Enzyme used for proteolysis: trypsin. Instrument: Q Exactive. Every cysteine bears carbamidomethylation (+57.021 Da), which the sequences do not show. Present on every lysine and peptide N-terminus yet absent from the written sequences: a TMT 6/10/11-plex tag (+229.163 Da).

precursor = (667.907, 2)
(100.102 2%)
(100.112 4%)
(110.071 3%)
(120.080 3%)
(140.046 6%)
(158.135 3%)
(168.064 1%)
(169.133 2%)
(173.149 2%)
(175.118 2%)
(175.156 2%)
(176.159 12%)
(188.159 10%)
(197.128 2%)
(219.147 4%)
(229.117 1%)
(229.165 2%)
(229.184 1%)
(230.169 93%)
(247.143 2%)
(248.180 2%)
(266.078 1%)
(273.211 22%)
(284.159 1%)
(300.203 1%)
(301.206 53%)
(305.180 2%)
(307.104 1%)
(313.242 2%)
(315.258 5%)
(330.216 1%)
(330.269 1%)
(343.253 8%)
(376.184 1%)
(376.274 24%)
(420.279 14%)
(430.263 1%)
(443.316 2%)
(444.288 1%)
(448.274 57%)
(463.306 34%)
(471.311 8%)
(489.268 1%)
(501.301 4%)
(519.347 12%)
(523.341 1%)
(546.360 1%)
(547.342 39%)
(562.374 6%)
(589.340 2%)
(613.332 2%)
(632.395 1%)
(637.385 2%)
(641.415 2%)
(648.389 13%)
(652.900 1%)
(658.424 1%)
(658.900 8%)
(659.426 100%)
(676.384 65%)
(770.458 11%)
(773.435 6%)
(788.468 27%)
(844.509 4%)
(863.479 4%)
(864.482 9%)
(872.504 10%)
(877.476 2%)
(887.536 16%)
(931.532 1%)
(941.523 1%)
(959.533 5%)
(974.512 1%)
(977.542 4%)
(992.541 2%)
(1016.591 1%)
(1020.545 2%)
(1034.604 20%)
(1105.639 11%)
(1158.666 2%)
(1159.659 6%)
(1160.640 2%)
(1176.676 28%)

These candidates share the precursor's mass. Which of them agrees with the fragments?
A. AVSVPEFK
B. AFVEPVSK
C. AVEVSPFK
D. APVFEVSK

Option B. Compare the matched b and y ions: 5 for A, 15 for B, 5 for C and 8 for D.

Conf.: near certain
Annotated peaks: 659.426 = y4, 230.169 = whole tag, 676.384 = b4, 448.274 = b2, 301.206 = b1, 547.342 = b3, 463.306 = y2, 788.468 = y5, 376.274 = y1, 273.211 = a1, 1034.604 = y7, 887.536 = y6, 420.279 = a2, 648.389 = a4, 519.347 = a3, 770.458 = y5-H2O, 872.504 = b6, 658.900 = prec-H2O^2, 773.435 = b5, 562.374 = y3, 959.533 = b7, 844.509 = a6, 219.147 = internal FV-CO, 120.080 = immonium F, 641.415 = y4-H2O, 247.143 = internal FV, 169.133 = internal PV-CO, 197.128 = internal PV, 941.523 = b7-H2O, 430.263 = b2-H2O, 330.216 = y4^2, 1016.591 = y7-H2O, 284.159 = internal PVS, 376.184 = internal FVE, 229.117 = internal VE